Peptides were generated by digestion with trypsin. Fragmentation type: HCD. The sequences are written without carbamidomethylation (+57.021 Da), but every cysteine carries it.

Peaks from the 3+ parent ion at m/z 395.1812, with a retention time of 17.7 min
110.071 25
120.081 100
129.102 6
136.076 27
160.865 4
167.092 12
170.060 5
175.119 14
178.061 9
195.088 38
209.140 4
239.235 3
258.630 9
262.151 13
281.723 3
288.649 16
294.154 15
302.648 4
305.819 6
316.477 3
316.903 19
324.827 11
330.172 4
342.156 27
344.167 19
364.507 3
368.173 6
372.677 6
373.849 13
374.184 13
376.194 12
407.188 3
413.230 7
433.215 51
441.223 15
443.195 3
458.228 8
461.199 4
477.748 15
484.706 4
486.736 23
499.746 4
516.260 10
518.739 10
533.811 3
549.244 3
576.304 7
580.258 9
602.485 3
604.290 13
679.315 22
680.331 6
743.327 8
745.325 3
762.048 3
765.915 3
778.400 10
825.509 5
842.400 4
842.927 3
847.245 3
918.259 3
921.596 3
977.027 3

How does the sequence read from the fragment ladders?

The precursor, m/z 395.1812 with charge state 3+, has neutral mass 1182.522 Da.

y series, reading in from the C-terminus, initial value water plus a proton (19.018):
y1 175.119: +156.101 = R
y2 262.151: +87.032 = S
y3 376.194: +114.043 = N
y4 433.215: +57.021 = G
From the last y ion to the whole peptide (MH+): 750.31 = a gap (residues unknown)

We read the b series from the N-terminus, starting from a proton (1.007):
b? 342.156: +341.149 = a gap (residues unknown)
b? 441.223: +99.067 = V
b? 604.290: +163.067 = Y

The complement of y 433.215 lies 147.03 from b 604.290: M(+15.99)

Sequence with mass gaps: <341.149>VYM[+15.9949]GNSR.

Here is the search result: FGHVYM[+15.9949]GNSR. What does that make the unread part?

- FGH: calculated 341.149, observed 341.149
Calculated mass 1182.524 Da; observed 1182.522 Da.

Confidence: 0.99
Peak identities: 110.071 is Imm-H | 120.081 is Imm-F | 136.076 is Imm-Y | 167.092 is internal-GH-CO | 175.119 is y1 | 195.088 is internal-GH | 262.151 is y2 | 294.154 is internal-GHV | 302.648 is b5^2 | 342.156 is b3 | 373.849 is precursor-CH4SO^3 | 374.184 is precursor-CH4SO^3 isotope | 376.194 is y3 | 413.230 is a4 | 433.215 is y4 | 441.223 is b4 | 486.736 is y9-CH4SO^2 | 518.739 is y9^2 | 604.290 is b5 | 679.315 is y6-CH4SO